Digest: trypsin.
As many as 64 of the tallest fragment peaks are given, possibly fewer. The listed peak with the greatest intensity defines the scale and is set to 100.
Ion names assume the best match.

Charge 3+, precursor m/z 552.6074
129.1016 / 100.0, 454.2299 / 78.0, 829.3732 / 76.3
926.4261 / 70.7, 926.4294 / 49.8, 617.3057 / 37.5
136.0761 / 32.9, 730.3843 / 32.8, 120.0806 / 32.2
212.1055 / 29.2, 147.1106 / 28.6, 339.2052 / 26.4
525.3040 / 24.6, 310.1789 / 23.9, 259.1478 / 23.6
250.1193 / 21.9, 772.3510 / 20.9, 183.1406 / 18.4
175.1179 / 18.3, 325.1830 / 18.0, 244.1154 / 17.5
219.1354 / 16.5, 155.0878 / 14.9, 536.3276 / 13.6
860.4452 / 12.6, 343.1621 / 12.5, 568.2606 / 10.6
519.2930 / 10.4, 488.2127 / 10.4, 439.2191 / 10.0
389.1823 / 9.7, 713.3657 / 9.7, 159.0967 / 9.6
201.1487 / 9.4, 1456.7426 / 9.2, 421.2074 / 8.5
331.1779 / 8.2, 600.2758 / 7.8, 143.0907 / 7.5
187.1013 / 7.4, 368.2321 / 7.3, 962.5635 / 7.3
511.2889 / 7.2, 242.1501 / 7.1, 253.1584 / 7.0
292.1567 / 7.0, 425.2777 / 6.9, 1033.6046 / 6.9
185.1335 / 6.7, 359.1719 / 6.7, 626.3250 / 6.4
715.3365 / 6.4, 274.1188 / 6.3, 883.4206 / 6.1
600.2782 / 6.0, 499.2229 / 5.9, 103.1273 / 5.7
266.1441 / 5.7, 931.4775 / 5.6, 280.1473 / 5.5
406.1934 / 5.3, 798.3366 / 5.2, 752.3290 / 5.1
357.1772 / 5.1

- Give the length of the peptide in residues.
  Length: 14 residues.

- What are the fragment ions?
  y1 147.11 | y2 310.18 | y3 439.22 | y4 568.26 | y5 715.34 | y6 772.35 | y7 829.37 | y8 926.43 | b5 617.31 | b6 730.38 | y1-H2O 129.10 | y3-H2O 421.21 | b3-NH3 389.18 | b5-NH3 600.28 | b6-NH3 713.37 | a2 250.12 | PGGF internal 359.17 | PGGFE internal 488.21 | immonium F 120.08 | immonium Y 136.08

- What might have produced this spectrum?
  NYKPNLPGGFEEYK - 99%

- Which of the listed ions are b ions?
  b5 and b6.

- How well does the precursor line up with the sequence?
  m/z (calc) = 552.6070; error = +0.8 ppm.

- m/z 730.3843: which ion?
  Identity of m/z 730.3843: b6 - the first 6 residues (NYKPNL), charge 1+.